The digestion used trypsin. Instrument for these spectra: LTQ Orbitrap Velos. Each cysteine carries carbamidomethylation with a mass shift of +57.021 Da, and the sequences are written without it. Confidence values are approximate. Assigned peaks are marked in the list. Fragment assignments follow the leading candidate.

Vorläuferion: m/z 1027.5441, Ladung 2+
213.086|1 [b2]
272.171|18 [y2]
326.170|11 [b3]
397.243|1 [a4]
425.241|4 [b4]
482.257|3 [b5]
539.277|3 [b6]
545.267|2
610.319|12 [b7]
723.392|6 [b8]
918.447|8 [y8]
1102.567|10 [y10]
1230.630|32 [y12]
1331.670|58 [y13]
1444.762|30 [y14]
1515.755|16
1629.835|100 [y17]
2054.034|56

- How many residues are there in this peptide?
  Peptide length = 21 residues.

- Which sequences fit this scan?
  N(deam)PLVGGAITGAALSLTETDPR (95%)

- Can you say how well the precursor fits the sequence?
  Compared with the calculated m/z (1027.5419), the error amounts to +2.2 ppm.

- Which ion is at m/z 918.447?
  What appears at m/z 918.447 is y8, namely the last 8 residues (SLTETDPR), charge 1+.

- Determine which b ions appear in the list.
  b2, b3, b4, b5, b6, b7 and b8.

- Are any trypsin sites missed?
  None.